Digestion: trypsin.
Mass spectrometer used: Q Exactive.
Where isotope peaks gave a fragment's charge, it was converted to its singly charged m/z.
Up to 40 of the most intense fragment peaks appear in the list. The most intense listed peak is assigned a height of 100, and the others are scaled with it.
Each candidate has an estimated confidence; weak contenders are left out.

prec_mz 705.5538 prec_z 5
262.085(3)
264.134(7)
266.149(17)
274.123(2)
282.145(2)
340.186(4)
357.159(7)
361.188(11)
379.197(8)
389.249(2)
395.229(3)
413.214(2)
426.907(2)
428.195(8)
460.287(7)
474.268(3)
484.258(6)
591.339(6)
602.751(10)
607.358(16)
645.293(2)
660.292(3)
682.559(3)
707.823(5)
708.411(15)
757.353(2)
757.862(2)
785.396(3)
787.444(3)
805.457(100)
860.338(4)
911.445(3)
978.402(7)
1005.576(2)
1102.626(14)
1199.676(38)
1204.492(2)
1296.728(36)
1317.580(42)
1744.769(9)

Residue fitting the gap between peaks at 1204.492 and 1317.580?
Observed difference: 113.088. Matching residue: leucine or isoleucine (L/I). Residue mass: 113.084.

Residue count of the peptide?
Length: 31 residues.

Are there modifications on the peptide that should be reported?
Yes, the peptide bears carbamidomethylation on C1, carbamidomethylation on C14 and carbamidomethylation on C19.

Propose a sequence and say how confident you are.
C(cam)TEEGKWSPELPVC(cam)APIIC(cam)PPPSIPTFATLR [99%]

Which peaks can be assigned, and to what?
805.457,y7
1317.580,b11
1199.676,y11
1296.728,y12
607.358,y5
708.411,y6
1102.626,y10
602.751,b10++
1744.769,b15
428.195,internal-PVC(cam)A
379.197,internal-PPPS
357.159,internal-PVC(cam)
978.402,b8
460.287,y4
264.134,internal-PPS-H2O
484.258,internal-PIIC(cam)
591.339,y11-H2O++
707.823,b12++
340.186,internal-PEL
787.444,y7-H2O
262.085,b2
395.229,internal-PPSI
1204.492,b10
282.145,internal-PPS
389.249,y3
1005.576,y9
274.123,internal-IC(cam)
757.353,b13++

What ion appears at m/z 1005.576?
It is y9 at m/z 1005.576: the last 9 residues (SIPTFATLR), charge 1+.

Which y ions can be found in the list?
y3, y4, y5, y6, y7, y9, y10, y11 and y12.

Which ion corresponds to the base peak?
The peak at m/z 805.457 is the ion y7, which here means the last 7 residues (PTFATLR), charge 1+.

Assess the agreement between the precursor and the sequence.
Theory gives m/z 705.5543; the error is then -0.7 ppm.